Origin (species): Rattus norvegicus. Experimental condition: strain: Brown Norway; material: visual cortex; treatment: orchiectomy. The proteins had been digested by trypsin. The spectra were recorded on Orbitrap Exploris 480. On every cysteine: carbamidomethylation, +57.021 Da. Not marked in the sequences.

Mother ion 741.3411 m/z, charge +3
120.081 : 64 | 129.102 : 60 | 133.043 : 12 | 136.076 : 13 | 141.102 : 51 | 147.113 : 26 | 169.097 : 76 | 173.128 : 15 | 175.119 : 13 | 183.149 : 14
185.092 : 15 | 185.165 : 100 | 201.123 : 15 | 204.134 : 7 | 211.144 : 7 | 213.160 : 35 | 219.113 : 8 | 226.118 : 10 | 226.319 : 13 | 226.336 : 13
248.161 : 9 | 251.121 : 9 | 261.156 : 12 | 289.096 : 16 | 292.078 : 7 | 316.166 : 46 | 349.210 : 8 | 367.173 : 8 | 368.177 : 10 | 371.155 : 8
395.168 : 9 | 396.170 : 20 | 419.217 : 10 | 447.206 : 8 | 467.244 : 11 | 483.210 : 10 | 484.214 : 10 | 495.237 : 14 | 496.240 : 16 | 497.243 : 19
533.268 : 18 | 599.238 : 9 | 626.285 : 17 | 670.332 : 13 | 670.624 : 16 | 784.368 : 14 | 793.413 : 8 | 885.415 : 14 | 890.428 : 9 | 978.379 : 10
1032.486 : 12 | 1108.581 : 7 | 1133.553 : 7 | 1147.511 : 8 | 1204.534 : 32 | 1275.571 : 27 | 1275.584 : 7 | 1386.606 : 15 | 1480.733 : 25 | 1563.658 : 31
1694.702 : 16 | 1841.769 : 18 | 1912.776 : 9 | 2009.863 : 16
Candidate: VIPAFMCQAGDFTNHNGTGGK, very high, 99%
PTMs: only the fixed ones | Chemical formula: C95H144N28O30S2 | Calculated mass: 2221.0045 Da | Matched intensity: 68% | Cleavages seen: 15 of 20 | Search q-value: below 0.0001 | Protein match: Peptidyl-prolyl cis-trans isomerase F, mitochondrial (Ppif, P29117) | Position in protein: 97-117 | Protein's organism: Rattus norvegicus | Order not shown by the fragments: V1-I2, P3-A4, C7-Q8, N16-T18
Annotation: {"a2": 185.165, "int(PA)": 169.097, "imm. F": 120.081, "y1-H2O": 129.102, "int(PA-CO)": 141.102, "int(PAF)": 316.166, "b2": 213.160, "y12": 1204.534, "y15": 1563.658, "y13": 1275.571, "y1": 147.113, "y17": 1841.769, "y6": 533.268, "y16": 1694.702, "int(CQ)": 289.096, "y19": 2009.863, "y19+++": 670.624, "y14-NH3": 1386.606, "y8": 784.368, "y9": 885.415, "int(IP-CO)": 183.149, "y7": 670.332, "imm. C(cam)": 133.043, "y10": 1032.486, "y3": 261.156, "int(PAFM)": 447.206, "int(AF)": 219.113, "y11": 1147.511, "int(MC)": 292.078, "y2": 204.134, "int(IP)": 211.144}